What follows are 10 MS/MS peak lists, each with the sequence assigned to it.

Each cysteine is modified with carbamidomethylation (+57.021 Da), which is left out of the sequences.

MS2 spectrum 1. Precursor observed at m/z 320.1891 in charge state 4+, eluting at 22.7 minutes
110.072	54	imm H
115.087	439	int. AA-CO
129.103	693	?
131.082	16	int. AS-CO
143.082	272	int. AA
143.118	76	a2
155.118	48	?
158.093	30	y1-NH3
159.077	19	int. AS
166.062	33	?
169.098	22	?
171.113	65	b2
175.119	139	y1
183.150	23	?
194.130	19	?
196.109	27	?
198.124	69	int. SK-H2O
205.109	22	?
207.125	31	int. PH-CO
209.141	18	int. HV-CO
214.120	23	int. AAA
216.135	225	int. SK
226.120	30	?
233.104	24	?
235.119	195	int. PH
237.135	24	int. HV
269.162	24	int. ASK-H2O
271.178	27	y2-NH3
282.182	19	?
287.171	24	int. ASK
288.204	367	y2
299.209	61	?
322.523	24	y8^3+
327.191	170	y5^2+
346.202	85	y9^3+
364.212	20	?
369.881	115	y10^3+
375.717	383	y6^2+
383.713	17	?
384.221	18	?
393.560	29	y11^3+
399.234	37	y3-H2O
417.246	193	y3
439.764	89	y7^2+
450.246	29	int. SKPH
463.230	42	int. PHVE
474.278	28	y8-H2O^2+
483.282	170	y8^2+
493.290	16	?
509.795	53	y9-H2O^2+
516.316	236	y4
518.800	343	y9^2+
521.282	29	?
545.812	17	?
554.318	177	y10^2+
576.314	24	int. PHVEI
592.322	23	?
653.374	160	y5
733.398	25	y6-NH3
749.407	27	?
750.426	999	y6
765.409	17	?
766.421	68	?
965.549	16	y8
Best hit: VAAASKPHVEIR
Est. probability: 99%
Alternative assignments: none

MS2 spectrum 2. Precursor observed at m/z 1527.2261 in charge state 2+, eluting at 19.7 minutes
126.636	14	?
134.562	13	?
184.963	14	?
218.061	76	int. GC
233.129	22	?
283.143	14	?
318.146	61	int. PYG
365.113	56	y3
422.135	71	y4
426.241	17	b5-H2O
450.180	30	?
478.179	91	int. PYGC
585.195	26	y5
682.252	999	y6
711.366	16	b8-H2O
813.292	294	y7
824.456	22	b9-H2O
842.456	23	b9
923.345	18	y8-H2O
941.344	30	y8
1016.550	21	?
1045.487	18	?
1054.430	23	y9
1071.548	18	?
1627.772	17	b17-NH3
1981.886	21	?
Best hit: ASVSVLGDILGSAMQNTQNLLQMPYGCGE
Est. probability: 90%
Alternative assignments: none

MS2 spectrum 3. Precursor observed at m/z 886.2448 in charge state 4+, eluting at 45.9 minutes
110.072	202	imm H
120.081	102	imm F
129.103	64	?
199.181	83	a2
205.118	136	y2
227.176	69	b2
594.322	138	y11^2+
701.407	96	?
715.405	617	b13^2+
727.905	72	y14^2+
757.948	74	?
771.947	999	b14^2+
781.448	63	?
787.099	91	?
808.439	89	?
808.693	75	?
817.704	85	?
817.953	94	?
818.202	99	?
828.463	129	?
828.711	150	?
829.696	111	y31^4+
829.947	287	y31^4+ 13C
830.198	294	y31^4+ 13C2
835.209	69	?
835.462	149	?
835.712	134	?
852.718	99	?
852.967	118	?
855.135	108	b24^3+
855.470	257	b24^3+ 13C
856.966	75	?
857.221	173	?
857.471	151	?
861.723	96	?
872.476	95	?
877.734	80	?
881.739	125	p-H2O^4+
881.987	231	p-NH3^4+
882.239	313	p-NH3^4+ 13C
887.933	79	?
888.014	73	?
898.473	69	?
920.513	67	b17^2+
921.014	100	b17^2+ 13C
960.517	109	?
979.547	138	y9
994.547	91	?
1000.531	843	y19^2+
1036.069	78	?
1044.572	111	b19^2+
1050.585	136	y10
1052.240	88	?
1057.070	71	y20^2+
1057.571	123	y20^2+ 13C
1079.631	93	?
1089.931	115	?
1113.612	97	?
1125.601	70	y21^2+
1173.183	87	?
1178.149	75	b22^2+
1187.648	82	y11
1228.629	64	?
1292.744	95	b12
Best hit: LLSHCLLVTLAAHLPAEFTPAVHASLDKFLASV
Est. probability: 90%
Alternative assignments: none

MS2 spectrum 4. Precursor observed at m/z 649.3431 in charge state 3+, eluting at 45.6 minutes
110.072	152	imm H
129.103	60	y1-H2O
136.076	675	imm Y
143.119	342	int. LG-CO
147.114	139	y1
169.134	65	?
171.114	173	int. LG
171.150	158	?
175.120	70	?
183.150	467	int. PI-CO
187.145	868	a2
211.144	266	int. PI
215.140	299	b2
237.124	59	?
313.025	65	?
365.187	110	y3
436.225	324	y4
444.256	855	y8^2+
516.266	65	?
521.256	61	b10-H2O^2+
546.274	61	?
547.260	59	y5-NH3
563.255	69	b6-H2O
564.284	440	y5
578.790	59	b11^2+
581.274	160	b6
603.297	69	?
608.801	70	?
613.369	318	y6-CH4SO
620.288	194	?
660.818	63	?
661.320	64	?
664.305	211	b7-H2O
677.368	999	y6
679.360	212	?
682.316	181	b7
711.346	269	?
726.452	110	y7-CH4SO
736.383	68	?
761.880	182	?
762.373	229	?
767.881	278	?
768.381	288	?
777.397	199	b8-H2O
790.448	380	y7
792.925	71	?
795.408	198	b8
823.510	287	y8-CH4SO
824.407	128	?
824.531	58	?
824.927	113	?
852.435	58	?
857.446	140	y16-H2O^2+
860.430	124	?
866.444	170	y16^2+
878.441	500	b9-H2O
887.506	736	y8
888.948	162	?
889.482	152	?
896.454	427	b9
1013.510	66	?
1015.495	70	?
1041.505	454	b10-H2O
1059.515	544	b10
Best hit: TLGGDHTITYPILQAM(+15.99)AK
Est. probability: 99%
Alternative assignments: none

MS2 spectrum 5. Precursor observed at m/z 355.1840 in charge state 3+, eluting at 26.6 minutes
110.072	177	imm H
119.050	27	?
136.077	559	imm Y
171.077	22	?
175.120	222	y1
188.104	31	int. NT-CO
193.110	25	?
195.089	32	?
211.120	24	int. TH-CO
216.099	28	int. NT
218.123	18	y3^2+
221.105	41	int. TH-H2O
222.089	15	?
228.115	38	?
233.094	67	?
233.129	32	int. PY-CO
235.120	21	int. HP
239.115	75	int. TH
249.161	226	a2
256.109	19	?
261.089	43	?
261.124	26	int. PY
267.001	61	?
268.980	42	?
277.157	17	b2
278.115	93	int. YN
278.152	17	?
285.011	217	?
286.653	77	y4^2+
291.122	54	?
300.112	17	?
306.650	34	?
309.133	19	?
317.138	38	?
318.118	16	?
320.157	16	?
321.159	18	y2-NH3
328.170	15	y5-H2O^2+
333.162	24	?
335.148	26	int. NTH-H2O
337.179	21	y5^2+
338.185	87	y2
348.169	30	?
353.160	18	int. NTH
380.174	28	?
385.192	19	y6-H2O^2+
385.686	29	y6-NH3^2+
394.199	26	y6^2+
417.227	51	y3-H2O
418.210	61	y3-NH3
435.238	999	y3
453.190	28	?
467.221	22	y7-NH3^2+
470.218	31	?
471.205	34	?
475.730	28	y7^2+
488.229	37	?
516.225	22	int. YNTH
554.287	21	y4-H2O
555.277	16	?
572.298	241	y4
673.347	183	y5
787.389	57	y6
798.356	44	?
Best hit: LYNTHPYR
Est. probability: 99%
Alternative assignments: none

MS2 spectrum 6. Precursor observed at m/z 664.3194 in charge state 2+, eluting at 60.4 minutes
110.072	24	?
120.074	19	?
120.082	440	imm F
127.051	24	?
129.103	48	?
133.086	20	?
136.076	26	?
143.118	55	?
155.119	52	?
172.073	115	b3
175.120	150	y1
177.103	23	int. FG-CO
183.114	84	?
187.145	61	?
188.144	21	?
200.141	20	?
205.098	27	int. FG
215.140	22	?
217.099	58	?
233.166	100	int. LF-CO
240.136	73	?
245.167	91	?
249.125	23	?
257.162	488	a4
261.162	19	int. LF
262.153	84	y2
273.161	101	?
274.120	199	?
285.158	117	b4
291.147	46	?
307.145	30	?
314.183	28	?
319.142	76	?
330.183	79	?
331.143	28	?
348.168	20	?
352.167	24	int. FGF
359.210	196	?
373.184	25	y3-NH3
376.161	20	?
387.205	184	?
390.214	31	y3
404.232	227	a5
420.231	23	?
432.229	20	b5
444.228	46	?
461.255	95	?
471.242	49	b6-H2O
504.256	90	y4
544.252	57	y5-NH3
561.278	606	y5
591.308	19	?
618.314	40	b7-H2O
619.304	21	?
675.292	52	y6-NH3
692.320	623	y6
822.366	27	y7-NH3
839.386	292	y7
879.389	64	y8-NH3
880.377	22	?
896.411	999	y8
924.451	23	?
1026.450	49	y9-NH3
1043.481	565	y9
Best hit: GGGLFGFMGNQSR
Est. probability: 99%
Alternative assignments: none

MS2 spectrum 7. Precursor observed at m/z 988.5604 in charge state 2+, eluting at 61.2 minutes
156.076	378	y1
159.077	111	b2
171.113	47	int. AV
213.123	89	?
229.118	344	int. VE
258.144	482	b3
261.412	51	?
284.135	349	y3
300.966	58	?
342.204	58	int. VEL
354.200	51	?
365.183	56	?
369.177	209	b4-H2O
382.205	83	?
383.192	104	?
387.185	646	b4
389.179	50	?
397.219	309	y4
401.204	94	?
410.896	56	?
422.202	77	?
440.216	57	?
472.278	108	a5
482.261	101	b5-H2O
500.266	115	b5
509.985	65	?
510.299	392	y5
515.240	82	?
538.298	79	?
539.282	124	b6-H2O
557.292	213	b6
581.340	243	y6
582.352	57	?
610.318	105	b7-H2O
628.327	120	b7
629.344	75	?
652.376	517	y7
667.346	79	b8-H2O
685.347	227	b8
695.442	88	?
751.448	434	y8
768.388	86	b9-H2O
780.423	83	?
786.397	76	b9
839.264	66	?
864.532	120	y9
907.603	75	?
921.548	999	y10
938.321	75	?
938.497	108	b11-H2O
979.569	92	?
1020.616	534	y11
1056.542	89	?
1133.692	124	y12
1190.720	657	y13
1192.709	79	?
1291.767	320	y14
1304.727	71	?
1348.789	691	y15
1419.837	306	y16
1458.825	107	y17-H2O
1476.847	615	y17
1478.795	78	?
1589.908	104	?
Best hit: SAVELGAGTGLVGIVAALLGAH
Est. probability: 99%
Alternative assignments: none

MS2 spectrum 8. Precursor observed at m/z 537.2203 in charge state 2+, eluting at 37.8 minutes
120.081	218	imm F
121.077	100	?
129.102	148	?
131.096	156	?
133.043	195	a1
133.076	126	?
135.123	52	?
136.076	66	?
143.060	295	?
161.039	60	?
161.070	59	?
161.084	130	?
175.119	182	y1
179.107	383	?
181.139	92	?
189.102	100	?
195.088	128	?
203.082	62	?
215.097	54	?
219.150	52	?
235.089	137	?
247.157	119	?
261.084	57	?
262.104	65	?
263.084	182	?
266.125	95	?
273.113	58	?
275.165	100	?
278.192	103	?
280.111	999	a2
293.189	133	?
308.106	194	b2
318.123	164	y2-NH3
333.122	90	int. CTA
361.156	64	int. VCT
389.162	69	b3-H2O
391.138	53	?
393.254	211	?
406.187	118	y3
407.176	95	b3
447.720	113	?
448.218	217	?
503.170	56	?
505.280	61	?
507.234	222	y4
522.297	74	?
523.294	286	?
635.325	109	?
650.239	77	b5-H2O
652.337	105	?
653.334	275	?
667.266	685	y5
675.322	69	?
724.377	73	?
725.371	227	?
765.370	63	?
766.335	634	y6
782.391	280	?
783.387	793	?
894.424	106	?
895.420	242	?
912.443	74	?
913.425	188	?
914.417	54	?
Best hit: CFVCTACR
Est. probability: 99%
Alternative assignments: none

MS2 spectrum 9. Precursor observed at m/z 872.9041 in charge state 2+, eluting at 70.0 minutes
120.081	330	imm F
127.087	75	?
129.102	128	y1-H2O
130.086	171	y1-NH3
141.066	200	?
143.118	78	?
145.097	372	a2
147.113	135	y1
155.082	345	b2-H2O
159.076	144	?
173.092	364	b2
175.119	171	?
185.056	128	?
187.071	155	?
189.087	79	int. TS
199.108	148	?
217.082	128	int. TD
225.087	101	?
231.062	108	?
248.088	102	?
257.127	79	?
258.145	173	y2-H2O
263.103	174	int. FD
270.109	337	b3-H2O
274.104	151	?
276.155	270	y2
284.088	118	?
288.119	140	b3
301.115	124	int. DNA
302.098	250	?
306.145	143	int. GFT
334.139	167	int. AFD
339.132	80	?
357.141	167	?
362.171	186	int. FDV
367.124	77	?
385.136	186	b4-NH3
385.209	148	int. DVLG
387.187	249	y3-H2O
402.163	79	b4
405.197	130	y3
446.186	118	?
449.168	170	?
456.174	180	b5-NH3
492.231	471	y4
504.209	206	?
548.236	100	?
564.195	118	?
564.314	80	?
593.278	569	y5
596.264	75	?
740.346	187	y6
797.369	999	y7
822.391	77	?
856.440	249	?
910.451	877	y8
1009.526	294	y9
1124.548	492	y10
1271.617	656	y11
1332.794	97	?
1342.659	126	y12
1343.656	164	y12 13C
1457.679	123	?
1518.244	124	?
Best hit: ATDNAFDVLGFTSEEK with an M+1 precursor
Est. probability: 85%
Alternative assignments: none

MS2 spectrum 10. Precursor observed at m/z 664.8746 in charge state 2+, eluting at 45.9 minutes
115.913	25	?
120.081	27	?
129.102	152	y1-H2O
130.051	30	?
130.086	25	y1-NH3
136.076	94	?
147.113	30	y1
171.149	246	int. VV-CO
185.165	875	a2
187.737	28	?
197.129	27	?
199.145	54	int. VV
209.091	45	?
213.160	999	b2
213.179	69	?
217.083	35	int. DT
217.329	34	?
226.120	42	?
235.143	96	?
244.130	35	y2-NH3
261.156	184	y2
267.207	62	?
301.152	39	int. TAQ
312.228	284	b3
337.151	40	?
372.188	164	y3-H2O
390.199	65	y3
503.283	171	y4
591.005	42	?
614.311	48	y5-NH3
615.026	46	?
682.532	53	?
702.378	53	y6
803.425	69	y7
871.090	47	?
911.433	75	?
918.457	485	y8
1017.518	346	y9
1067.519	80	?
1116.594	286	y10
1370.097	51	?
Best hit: LVVVDTAQIENK
Est. probability: 99%
Alternative assignments: none

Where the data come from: The sample was prepared from Homo sapiens. Fragmentation technique: HCD.